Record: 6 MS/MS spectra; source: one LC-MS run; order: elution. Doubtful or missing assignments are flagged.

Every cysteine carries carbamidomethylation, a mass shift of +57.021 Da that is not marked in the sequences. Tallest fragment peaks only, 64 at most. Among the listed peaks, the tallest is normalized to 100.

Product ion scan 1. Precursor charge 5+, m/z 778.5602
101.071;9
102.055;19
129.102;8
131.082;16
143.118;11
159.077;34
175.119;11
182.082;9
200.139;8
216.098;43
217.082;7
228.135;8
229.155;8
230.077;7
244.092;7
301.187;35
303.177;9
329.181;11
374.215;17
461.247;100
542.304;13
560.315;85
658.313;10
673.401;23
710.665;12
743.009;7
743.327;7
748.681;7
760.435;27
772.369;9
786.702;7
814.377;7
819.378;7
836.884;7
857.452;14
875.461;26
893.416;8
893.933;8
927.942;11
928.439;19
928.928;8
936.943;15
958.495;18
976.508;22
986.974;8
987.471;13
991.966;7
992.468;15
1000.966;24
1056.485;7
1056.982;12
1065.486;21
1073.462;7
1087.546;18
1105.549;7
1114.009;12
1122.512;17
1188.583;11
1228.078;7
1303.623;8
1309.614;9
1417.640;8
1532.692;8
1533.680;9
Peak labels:
  175.119 y1
  303.177 y2
  374.215 y3
  461.247 y4
  560.315 y5
  673.401 y6
  760.435 y7
  875.461 y8
  976.508 y9
  1087.546 y10
  1188.583 y11
  1303.623 y12
  1417.640 y13
  1532.692 y14
  159.077 b2
  216.098 b3
  329.181 b4
  1309.614 b13
  772.369 b15^2
  893.416 b19^2
  936.943 b20^2
  1000.966 b21^2
  1065.486 b22^2
  710.665 b22^3
  1122.512 b23^2
  748.681 b23^3
  542.304 y5-H2O
  857.452 y8-H2O
  958.495 y9-H2O
  814.377 y15-H2O^2
  927.942 b20-H2O^2
  928.439 b20-NH3^2
  991.966 b21-H2O^2
  992.468 b21-NH3^2
  1056.485 b22-H2O^2
  1056.982 b22-NH3^2
  1114.009 b23-NH3^2
  131.082 a2
  301.187 a4
  200.139 internal NL-CO
  217.082 internal DT
  228.135 internal NL
  230.077 internal DN
  244.092 internal EN
  101.071 Imm-Q
  102.055 Imm-E
Likeliest peptide: TGGIGDSRPPSFHPHAGGGSQENLDNDTE(-h2o)TDSLVSAQR [possible]; TGGIGDSRPPSFHPHAGGGSQENLDNDT(-h2o)ETDSLVSAQR [unlikely]; TGGIGDSRPPSFHPHAGGGSQENLDND(-h2o)TETDSLVSAQR [unlikely]
The site of the modification is ambiguous.

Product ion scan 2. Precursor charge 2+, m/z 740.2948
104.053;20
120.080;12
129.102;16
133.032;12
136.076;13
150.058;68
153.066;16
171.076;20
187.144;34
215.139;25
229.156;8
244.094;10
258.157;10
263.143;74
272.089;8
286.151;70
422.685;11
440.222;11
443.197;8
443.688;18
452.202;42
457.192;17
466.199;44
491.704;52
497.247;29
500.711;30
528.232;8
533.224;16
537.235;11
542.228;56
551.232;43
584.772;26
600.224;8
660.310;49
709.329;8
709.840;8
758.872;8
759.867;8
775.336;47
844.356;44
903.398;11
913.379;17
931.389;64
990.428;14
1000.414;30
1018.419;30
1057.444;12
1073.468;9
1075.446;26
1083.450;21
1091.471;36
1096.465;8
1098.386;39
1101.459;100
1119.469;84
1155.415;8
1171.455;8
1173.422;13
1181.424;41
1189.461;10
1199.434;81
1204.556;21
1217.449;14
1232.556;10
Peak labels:
  150.058 y1
  263.143 y2
  286.151 b2
  440.222 b4
  497.247 b5
  660.310 b6
  775.336 b7
  1217.449 b11
  1096.465 y11-H3PO4
  844.356 b8-H3PO4
  422.685 b8-H3PO4^2
  931.389 b9-H3PO4
  466.199 b9-H3PO4^2
  1018.419 b10-H3PO4
  1098.386 b10-H2O
  1119.469 b11-H3PO4
  1199.434 b11-H2O
  600.224 b11-H2O^2
  1232.556 b12-H3PO4
  258.157 a2
  187.144 internal TL-CO
  215.139 internal TL
  104.053 Imm-M
  136.076 Imm-Y
Likeliest peptide: REPGGYDS(ph)SSTLM [probable]; REPGGYDSS(ph)STLM [unlikely]
The site of the modification is ambiguous.
Source protein: Segment polarity protein dishevelled homolog DVL-3 (DVL3, Q92997)

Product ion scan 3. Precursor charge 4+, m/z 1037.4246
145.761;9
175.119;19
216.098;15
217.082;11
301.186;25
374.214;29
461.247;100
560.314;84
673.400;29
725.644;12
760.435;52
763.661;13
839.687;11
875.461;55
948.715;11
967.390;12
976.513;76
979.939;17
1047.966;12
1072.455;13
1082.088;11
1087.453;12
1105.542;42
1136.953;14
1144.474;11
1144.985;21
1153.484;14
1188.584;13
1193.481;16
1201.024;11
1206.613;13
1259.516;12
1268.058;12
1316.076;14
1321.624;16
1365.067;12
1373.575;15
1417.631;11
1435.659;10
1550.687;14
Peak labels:
  175.119 y1
  374.214 y3
  461.247 y4
  560.314 y5
  673.400 y6
  760.435 y7
  875.461 y8
  976.513 y9
  1105.542 y10
  1206.613 y11
  1321.624 y12
  1435.659 y13
  1550.687 y14
  216.098 b3
  1188.584 y11-H2O
  1417.631 y13-H2O
  1087.453 b11-H3PO4
  1193.481 b23-H3PO4^2
  217.082 internal DT
Likeliest peptide: TGGIGDS(ph)RPPS(ph)FHPHAGGGS(ph)QENLDNDTETDSLVSAQR [likely]

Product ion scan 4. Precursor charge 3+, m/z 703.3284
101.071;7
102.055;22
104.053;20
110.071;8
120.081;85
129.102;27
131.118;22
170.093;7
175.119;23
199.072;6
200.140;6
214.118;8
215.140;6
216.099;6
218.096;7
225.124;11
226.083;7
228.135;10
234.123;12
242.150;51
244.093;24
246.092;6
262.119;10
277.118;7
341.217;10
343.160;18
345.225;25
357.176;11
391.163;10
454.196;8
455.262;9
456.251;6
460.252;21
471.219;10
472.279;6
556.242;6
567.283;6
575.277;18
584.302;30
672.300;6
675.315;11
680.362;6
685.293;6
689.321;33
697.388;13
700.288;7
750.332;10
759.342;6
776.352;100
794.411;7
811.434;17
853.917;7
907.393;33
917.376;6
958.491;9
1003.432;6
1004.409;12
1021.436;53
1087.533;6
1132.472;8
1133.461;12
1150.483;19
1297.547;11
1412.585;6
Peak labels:
  175.119 y1
  345.225 y3
  460.252 y4
  575.277 y5
  689.321 y6
  776.352 y7
  907.393 y8
  454.196 y8^2
  1021.436 y9
  1150.483 y10
  1297.547 y11
  242.150 b2
  341.217 b3
  455.262 b4
  584.302 b5
  697.388 b6
  811.434 b7
  958.491 b8
  1087.533 b9
  672.300 y6-NH3
  1003.432 y9-H2O
  1004.409 y9-NH3
  1132.472 y10-H2O
  1133.461 y10-NH3
  225.124 b2-NH3
  567.283 b5-NH3
  680.362 b6-NH3
  794.411 b7-NH3
  200.140 internal QV-CO
  214.118 internal VN
  216.099 internal NE-CO
  218.096 internal NM-CO
  226.083 internal NE-H2O
  228.135 internal QV
  234.123 internal NF-CO
  244.093 internal NE
  246.092 internal NM
  262.119 internal NF
  277.118 internal FE
  343.160 internal VNE
  357.176 internal NEI
  391.163 internal NFE
  471.219 internal QVNE
  101.071 Imm-Q
  102.055 Imm-E
  104.053 Imm-M
  120.081 Imm-F
Likeliest peptide: LQVNEINFENMSNDDAVR [confident]
Source protein: Segment polarity protein dishevelled homolog DVL-3 (DVL3, Q92997)

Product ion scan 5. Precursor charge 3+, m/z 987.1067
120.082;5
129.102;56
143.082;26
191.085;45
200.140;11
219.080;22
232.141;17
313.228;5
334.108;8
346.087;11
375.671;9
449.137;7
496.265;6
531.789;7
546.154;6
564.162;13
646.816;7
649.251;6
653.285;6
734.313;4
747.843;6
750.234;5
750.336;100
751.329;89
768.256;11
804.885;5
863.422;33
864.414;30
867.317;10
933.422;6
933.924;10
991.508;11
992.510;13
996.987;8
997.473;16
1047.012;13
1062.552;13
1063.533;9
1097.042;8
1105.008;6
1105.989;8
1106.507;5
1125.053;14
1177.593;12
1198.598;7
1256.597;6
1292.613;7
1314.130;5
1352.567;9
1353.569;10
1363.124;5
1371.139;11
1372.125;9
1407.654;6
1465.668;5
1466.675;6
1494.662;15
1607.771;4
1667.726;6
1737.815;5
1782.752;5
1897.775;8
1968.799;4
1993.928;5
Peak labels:
  232.141 y2
  653.285 y5
  750.336 y6
  375.671 y6^2
  863.422 y7
  991.508 y8
  496.265 y8^2
  1062.552 y9
  531.789 y9^2
  1177.593 y10
  1292.613 y11
  646.816 y11^2
  1407.654 y12
  1494.662 y13
  747.843 y13^2
  1607.771 y14
  933.422 y16^2
  1993.928 y17
  997.473 y17^2
  1047.012 y18^2
  1125.053 y20^2
  1198.598 y21^2
  1371.139 y24^2
  219.080 b2
  334.108 b3
  449.137 b4
  564.162 b5
  768.256 b7
  867.317 b8
  1352.567 b12
  1465.668 b13
  1667.726 b15
  1782.752 b16
  1897.775 b17
  1968.799 b18
  546.154 b5-H2O
  750.234 b7-H2O
  191.085 a2
  200.140 internal AK
  313.228 internal AKL
  346.087 internal DDD
  120.082 Imm-F
  933.924 y16^2 M+1
  992.510 y8 M+1
  1353.569 b12 M+1
  1466.675 b13 M+1
Likeliest peptide: SMDDDFGVVKEEISDDN(deam)AKLPCFNGR [probable]
Source protein: Segment polarity protein dishevelled homolog DVL-3 (DVL3, Q92997)

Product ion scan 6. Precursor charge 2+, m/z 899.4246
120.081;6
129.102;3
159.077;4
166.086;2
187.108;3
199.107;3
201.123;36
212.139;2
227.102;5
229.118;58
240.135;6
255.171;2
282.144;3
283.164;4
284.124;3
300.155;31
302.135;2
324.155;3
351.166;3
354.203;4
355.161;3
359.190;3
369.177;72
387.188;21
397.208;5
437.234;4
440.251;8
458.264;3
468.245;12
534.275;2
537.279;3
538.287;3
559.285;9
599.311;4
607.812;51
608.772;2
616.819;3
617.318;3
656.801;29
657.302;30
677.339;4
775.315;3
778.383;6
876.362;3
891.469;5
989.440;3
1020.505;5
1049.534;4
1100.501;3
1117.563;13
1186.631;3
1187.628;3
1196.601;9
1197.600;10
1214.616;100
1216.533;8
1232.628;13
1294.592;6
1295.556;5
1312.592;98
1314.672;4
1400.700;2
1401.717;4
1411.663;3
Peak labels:
  166.086 y1
  537.279 y4
  775.315 y6
  876.362 y7
  989.440 y8
  1312.592 y11
  656.801 y11^2
  1411.663 y12
  229.118 b2
  300.155 b3
  387.188 b4
  677.339 y6-H3PO4
  778.383 y7-H3PO4
  891.469 y8-H3PO4
  1020.505 y9-H3PO4
  1117.563 y10-H3PO4
  559.285 y10-H3PO4^2
  1214.616 y11-H3PO4
  1294.592 y11-H2O
  1295.556 y11-NH3
  607.812 y11-H3PO4^2
  282.144 b3-H2O
  369.177 b4-H2O
  468.245 b5-H2O
  201.123 a2
  359.190 a4
  159.077 internal AS
  187.108 internal SV
  199.107 internal PE-CO
  227.102 internal PE
  324.155 internal PPE
  538.287 internal PPELT
  120.081 Imm-F
  657.302 y11^2 M+1
Likeliest peptide: DLASVPPELTAS(ph)RQSF [probable]; DLASVPPELTASRQS(ph)F [unlikely]
The site of the modification is ambiguous.
Source protein: Segment polarity protein dishevelled homolog DVL-3 (DVL3, Q92997)

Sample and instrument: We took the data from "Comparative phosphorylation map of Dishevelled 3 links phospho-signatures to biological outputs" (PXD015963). This sample is of Homo sapiens origin. The study maps phosphorylation of human DVL3 induced by eight kinases (CK1ε, NEK2, PLK1, CK2α, RIPK4, PKCδ, TTBK2, Aurora A) to link phospho-signatures to function. FLAG-DVL3 was overexpressed in HEK293T cells alone (two controls per experiment) or with one kinase in three independent experiments. Immunoprecipitated DVL3 was analysed both unenriched (site occupancy) and after TiO2 phosphopeptide enrichment. Conditions of this sample: strain: HEK293T; material: cells, anti-FLAG immunoprecipitate (DVL3 gel band); genotype: FLAG-DVL3 overexpression; treatment: CK2α co-expression; extract: TiO2 phosphopeptide enrichment. The protein sample was treated with trypsin for digestion. The spectra come from LTQ Orbitrap Elite, and fragmentation was by HCD.